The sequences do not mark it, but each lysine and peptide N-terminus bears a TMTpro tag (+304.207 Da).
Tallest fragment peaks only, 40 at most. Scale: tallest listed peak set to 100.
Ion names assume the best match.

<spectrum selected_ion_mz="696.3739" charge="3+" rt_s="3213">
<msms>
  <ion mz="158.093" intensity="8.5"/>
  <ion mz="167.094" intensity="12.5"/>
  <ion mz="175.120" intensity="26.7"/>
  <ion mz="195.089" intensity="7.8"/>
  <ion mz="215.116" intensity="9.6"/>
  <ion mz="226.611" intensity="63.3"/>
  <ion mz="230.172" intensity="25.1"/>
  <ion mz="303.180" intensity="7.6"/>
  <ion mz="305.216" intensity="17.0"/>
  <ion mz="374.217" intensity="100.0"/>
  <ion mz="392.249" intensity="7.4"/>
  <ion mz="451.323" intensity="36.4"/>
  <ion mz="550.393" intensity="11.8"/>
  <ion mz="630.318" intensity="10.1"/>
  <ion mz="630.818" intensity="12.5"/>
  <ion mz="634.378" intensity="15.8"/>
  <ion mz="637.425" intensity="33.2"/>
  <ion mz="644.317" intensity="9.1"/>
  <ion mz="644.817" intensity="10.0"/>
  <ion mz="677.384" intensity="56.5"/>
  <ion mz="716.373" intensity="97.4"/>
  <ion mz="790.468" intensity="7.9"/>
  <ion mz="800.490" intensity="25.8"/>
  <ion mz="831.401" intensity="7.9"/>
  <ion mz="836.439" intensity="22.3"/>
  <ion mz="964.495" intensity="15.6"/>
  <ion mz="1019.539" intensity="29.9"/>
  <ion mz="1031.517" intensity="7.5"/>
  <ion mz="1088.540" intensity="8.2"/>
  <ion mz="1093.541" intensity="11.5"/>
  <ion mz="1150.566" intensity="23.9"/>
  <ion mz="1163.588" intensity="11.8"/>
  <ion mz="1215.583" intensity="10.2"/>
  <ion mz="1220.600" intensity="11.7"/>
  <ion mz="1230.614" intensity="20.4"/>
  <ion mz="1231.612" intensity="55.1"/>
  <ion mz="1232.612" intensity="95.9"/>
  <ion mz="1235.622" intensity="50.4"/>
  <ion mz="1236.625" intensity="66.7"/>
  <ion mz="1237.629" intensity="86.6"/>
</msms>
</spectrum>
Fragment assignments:
| m/z | ion |
|---|---|
| 451.32 | y1 |
| 550.39 | y2 |
| 637.43 | y3 |
| 800.49 | y4 |
| 392.25 | b1 |
| 634.38 | b3 |
| 836.44 | b5 |
| 964.50 | b6 |
| 1093.54 | b7 |
| 1150.57 | b8 |
| 644.32 | b9++ |
| 305.22 | tag ion |
| 644.82 | b9++ 13C |
What it could be:
- SLESDQEGHYSVK: 99%
Formula: C78[13C]14H145N19[15N]4O31
Calculated mass: 2086.0828 Da
Matched intensity: 21%
Backbone bonds with an ion: 10 of 12
Species: Mus musculus
Order not shown by the fragments: L2-E3, S4-D5

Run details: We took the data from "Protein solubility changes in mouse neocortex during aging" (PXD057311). The sample was prepared from Mus musculus. Conditions of this sample: run type: fraction series; material: neocortex; fraction: basic pH fraction 54. Proteins were proteolysed with trypsin. Data were collected with HCD fragmentation on Orbitrap Exploris 480.